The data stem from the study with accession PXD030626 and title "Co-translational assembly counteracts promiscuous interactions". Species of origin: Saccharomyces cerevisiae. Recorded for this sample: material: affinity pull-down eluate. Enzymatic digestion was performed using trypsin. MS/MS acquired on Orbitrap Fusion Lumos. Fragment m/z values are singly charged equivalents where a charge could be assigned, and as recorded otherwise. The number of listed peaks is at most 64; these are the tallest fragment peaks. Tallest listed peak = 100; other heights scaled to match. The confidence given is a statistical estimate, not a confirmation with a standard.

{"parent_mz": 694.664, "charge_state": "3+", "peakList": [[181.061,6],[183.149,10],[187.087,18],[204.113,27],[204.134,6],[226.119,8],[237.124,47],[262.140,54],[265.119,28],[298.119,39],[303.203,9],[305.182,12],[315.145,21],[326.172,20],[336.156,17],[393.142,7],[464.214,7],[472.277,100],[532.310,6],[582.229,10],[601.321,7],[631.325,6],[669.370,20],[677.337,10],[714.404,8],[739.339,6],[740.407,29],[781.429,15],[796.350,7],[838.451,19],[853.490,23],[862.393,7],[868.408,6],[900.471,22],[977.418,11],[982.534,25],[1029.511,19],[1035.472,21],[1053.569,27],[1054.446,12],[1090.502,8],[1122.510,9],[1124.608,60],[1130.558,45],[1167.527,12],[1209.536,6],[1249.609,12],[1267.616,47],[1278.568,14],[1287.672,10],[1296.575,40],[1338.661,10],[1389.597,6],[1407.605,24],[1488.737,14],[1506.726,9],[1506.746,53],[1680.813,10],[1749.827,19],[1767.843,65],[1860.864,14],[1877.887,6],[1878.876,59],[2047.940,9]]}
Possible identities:
* WQSSSPAAHTEGELEPIDK	99%
Mods: none; Chemical formula: C90H136N24O33; Matched intensity: 50%; Source protein: Bud site selection protein 27 (BUD27, P43573); Protein positions: 757-775; Stretches of unproven order: W1-Q2, P6-A7, G12-E13, P16-I17, D18-K19
Fragment assignments: 472.277 [y4], 1767.843 [y17], 1878.876 [y18-NH3], 262.140 [y2], 1506.746 [y14], 1267.616 [y11], 1130.558 [y10], 298.119 [b2-NH3], 900.471 [y8], 1035.472 [b10-H2O], 315.145 [b2], 326.172 [internal-PID], 1029.511 [y9], 1749.827 [y17-H2O], 1488.737 [y14-H2O], 1249.609 [y11-H2O], 1338.661 [y12], 1680.813 [y16], 714.404 [y6], 601.321 [y5], 1877.887 [y18-H2O]